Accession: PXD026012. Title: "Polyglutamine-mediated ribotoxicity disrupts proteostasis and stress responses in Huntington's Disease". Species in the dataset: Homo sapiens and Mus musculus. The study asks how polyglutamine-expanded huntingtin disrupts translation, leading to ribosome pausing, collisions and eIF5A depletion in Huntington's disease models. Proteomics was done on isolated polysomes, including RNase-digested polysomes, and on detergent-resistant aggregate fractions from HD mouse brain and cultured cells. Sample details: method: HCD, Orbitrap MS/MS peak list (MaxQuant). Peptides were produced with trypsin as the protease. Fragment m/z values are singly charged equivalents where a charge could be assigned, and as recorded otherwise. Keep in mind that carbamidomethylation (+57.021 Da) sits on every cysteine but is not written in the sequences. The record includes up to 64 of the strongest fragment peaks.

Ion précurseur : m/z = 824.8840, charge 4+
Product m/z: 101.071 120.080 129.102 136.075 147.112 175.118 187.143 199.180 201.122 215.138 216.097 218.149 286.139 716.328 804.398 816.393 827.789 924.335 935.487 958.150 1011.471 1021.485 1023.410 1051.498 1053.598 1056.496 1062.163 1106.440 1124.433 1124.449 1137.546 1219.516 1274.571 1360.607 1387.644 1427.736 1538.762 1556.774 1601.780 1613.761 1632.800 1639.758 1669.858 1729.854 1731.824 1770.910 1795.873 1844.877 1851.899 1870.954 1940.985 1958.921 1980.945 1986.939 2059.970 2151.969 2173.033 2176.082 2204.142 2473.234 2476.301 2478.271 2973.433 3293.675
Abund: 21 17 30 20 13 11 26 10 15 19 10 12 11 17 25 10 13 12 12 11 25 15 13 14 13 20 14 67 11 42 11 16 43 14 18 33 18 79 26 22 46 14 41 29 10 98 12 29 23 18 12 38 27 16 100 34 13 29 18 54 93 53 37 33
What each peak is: {"y1": 147.112, "y2": 218.149, "y9": 1056.496, "y11": 1274.571, "y12": 1387.644, "y14": 1601.780, "y16": 1729.854, "y17": 1844.877, "y18": 1958.921, "y19": 2059.970, "y20": 2173.033, "y21^2": 1137.546, "b8": 924.335, "b9": 1023.410, "b10": 1124.449, "y1-H2O": 129.102, "y2-NH3": 201.122, "y19-H2O^2": 1021.485, "b10-H2O": 1106.440, "b11-H2O": 1219.516, "immonium Q": 101.071}
Sequences that fit:
#1 M(ox)M(ox)VDKDGDVTITNDGATILSMMDVDHQIAK (very likely)
Mods: oxidation on M1 and oxidation on M2 | Intensity explained: 34% | Cleavages seen: 13 of 29 | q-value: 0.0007 | Protein match: T-complex protein 1 subunit epsilon (Cct5, P80316) | Protein positions: 60-89 | Measured neutral mass: 3295.507 Da | Stretches of unproven order: M1-D8, G15-A16, T17-I18, S20-M21, M22-I28